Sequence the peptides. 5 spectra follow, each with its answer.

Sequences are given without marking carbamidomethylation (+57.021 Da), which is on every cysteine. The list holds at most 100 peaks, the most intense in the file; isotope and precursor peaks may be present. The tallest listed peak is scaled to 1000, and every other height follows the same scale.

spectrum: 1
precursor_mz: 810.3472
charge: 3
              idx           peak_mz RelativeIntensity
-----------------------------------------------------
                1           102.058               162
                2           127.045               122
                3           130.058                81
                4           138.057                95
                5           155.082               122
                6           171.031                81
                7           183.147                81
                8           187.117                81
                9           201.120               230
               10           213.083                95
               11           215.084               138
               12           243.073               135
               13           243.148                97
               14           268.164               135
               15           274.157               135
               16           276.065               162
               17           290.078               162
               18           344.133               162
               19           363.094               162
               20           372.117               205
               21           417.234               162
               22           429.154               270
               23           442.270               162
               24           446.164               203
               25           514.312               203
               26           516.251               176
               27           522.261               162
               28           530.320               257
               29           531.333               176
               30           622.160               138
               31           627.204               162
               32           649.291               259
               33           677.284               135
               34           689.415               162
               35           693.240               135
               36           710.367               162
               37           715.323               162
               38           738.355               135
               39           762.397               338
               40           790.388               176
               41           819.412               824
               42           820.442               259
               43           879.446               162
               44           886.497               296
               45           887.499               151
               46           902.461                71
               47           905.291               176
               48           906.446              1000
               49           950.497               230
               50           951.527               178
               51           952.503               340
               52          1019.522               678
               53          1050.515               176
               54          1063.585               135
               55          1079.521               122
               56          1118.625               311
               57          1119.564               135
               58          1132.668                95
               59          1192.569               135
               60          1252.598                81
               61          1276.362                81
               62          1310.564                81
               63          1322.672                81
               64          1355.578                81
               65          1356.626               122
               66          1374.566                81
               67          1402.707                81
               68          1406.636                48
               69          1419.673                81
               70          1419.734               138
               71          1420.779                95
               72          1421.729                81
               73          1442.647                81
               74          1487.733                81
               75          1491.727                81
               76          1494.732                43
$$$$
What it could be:
* CVEGCECDPGFVLSGLQCVSR	strong
Assigned peaks: b4 446.164 | y13 2+ 710.367 | y6 762.397 | y7 819.412 | y8 906.446 | y9 1019.522 | y12 1322.672 | y13-NH3 1402.707 | y13 1419.734

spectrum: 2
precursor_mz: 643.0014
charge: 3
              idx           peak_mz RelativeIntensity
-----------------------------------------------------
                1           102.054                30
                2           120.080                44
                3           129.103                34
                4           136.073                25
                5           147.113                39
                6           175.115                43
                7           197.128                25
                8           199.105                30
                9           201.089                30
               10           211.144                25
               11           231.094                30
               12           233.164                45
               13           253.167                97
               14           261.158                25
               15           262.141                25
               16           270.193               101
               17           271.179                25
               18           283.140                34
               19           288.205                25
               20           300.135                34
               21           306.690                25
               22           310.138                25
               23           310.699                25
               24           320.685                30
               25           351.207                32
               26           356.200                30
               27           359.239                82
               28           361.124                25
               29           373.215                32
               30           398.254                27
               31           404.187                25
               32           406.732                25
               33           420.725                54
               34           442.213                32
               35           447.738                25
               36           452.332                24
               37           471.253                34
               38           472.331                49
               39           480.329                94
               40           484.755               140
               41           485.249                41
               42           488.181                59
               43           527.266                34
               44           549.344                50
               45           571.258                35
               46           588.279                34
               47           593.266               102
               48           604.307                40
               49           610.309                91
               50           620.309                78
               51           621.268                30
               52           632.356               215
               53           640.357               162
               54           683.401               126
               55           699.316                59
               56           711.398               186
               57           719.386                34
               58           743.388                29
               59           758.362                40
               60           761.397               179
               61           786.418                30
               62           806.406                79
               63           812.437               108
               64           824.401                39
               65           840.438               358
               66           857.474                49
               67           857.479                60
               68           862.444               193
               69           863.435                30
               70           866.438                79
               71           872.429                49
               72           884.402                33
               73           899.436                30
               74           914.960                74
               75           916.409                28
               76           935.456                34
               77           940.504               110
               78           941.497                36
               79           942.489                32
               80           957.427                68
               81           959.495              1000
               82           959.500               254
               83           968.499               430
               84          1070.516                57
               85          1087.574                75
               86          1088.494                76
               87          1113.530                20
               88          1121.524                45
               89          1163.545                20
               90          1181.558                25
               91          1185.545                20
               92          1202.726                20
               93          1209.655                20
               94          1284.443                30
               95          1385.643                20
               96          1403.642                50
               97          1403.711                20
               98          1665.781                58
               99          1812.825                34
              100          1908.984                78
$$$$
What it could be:
* LRPLCAEQPTECIALR	very strong
Assigned peaks: immonium E 102.054 | int. AE 201.089 | int. PL 211.144 | b2-NH3 253.167 | b2 270.193 | y2-NH3 271.179 | y2 288.205 | b5 2+ 320.685 | b6 2+ 356.200 | y3 359.239 | b7 2+ 420.725 | int. PLCA 442.213 | a4 452.332 | y8-H2O 2+ 471.253 | y4 472.331 | b4 480.329 | b8 2+ 484.755 | int. PTEC 488.181 | int. PLCAE 571.258 | y5 632.356 | b5 640.357 | a6 683.401 | int. PLCAEQ 699.316 | b6 711.398 | y6-H2O 743.388 | y6 761.397 | b7 840.438 | y7 862.444 | a8 940.504 | y8-NH3 942.489 | y8 959.500 | b8 968.499 | y9-NH3 1070.516 | y9 1087.574

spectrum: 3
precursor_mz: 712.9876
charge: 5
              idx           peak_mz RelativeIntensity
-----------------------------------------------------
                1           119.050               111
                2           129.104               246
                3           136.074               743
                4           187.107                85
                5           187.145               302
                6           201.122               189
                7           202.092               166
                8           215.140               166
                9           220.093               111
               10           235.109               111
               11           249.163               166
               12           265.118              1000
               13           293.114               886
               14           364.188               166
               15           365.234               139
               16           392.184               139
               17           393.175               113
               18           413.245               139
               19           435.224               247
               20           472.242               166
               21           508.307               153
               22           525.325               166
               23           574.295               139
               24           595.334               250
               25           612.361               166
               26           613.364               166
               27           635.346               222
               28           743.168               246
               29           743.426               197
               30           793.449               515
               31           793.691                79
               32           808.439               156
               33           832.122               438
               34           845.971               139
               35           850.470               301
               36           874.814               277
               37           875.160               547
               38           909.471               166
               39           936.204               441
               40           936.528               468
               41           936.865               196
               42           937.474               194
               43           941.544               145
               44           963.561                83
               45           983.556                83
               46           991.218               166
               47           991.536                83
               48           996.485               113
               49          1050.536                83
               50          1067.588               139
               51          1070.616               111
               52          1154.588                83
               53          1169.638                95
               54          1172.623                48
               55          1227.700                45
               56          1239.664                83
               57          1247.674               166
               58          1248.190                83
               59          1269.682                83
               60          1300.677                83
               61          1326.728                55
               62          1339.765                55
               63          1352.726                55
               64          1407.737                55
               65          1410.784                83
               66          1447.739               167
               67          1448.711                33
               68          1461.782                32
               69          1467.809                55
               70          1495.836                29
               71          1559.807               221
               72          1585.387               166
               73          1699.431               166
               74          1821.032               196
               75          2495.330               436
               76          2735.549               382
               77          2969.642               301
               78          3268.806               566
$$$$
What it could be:
* YEVSIYALKDTLTSRPAQGVVTTLENVSPPRR	strong
Assigned peaks: immonium Y 136.074 | int. VS 187.107 | int. TL-CO 187.145 | int. SI 201.122 | int. TL 215.140 | int. YA 235.109 | a2 265.118 | b2 293.114 | a3 364.188 | b3 392.184 | y7 2+ 413.245 | int. SIYA 435.224 | y4-NH3 508.307 | y4 525.325 | b5-H2O 574.295 | y5-NH3 595.334 | y5 612.361 | y11 2+ 635.346 | y7-NH3 808.439 | b23 3+ 832.122 | y24 3+ 874.814 | y26 3+ 936.204 | y8-NH3 937.474 | b9-NH3 1050.536 | b9 1067.588 | b23 2+ 1247.674 | y11 1269.682 | y13 1467.809 | y29 2+ 1585.387 | y31 2+ 1699.431 | y17 1821.032 | y25 2735.549 | y27 2969.642 | y30 3268.806

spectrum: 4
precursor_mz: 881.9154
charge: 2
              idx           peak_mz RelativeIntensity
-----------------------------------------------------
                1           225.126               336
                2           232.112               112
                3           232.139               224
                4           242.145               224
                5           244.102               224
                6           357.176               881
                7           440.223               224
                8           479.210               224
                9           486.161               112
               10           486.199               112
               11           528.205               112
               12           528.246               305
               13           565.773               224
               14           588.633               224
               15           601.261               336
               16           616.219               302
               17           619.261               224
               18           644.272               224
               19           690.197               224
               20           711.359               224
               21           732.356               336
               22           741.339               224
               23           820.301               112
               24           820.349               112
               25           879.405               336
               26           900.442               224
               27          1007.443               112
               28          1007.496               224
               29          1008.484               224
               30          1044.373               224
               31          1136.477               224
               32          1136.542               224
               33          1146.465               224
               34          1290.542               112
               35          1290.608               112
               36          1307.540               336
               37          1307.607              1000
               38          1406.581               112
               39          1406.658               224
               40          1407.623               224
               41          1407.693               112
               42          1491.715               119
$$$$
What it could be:
* LQDVGNEQFLEEEGR	very strong
Assigned peaks: b2-NH3 225.126 | y2 232.139 | b2 242.145 | b3 357.176 | y7 2+ 440.223 | y5-H2O 601.261 | y5 619.261 | y6 732.356 | y7 879.405 | y8 1007.496 | y9 1136.542 | y11-NH3 1290.542 | y11 1307.607 | y12 1406.658

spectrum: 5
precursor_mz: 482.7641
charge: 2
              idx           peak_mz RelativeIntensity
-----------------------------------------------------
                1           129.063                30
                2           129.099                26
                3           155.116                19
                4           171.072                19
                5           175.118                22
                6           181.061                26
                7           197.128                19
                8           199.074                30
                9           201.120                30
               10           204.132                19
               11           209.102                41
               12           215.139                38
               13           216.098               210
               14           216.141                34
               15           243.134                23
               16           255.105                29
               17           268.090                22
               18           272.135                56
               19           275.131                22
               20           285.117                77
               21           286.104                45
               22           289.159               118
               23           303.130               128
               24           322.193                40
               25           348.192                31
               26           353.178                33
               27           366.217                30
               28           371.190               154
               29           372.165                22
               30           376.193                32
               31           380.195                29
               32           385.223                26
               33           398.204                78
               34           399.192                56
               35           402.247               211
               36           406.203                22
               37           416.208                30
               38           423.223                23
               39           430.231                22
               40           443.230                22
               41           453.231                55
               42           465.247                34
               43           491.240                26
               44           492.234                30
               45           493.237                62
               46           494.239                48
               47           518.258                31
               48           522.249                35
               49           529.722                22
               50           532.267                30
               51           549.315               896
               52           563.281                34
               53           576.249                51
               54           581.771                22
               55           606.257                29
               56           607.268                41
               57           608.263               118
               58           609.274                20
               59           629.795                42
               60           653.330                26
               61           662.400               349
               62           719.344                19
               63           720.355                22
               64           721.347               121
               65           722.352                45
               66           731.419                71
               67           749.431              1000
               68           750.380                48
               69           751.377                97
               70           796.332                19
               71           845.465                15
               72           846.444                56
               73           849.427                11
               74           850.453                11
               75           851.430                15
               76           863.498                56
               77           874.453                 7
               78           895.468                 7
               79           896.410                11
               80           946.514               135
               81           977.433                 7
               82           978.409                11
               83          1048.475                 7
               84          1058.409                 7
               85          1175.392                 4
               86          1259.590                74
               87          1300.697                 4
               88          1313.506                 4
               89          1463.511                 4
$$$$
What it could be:
* TNSLFINR	very strong
Assigned peaks: y1 175.118 | b2-NH3 199.074 | b2 216.098 | y2-NH3 272.135 | a3 275.131 | b3-H2O 285.117 | b3-NH3 286.104 | y2 289.159 | b3 303.130 | int. SLF 348.192 | y6-H2O 2+ 366.217 | y3-NH3 385.223 | b4-H2O 398.204 | b4-NH3 399.192 | y3 402.247 | b4 416.208 | y4 549.315 | b5 563.281 | y5 662.400 | y6-H2O 731.419 | y6 749.431 | y7-H2O 845.465 | y7-NH3 846.444

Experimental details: Source species: Sus scrofa domesticus. The study compares the proteome of fresh and frozen-thawed boar spermatozoa taken from the cauda epididymis and from the ejaculate of the same boars, which differ in how well they survive freezing. Four sperm sources (fresh and frozen-thawed, epididymal and ejaculated) were quantified by SWATH with three technical replicates each. The sample: material: spermatozoa. The digesting enzyme was trypsin. The spectra were recorded on TripleTOF 5600.